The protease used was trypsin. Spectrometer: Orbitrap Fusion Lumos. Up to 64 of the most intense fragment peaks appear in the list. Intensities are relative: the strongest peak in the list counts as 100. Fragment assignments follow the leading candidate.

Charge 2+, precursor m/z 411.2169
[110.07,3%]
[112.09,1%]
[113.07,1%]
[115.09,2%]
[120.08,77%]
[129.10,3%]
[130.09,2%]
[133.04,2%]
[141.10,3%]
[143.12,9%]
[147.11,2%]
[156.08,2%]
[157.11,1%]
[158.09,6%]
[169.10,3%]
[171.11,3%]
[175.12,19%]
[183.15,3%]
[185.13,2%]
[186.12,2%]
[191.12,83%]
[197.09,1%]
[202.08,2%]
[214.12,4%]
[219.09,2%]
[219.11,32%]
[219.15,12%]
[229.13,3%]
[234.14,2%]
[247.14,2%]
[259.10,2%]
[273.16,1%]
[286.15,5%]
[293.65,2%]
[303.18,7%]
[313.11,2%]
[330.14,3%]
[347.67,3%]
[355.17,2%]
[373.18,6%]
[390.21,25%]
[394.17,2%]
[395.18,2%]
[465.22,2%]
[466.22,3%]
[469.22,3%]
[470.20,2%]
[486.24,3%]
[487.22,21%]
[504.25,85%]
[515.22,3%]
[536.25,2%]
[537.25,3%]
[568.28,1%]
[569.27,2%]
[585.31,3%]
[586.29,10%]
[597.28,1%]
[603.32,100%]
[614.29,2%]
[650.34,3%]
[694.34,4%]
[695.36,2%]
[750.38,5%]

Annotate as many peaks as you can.
175.12 -> y1 +R | 303.18 -> y3 +GA | 390.21 -> y4 +S | 504.25 -> y5 +N | 603.32 -> y6 +V | 750.38 -> y7 +F | 219.11 -> b2 +AF | 157.11 -> y1-18 | 158.09 -> y1-17 | 229.13 -> y2-17 | 286.15 -> y3-17 | 373.18 -> y4-17 | 486.24 -> y5-18 | 487.22 -> y5-17 | 585.31 -> y6-18 | 586.29 -> y6-17 | 293.65 -> y6-17^2 | 191.12 -> a2 | 186.12 -> int(VN-28) | 202.08 -> int(NS) | 214.12 -> int(VN) | 219.15 -> int(FV-28) | 247.14 -> int(FV) | 259.10 -> int(NSG) | 330.14 -> int(NSGA) | 112.09 -> immonium R-17 | 120.08 -> immonium F

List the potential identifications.
AFVNSGAR 0.99

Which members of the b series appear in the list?
b2.

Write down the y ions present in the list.
y1, y3, y4, y5, y6 and y7.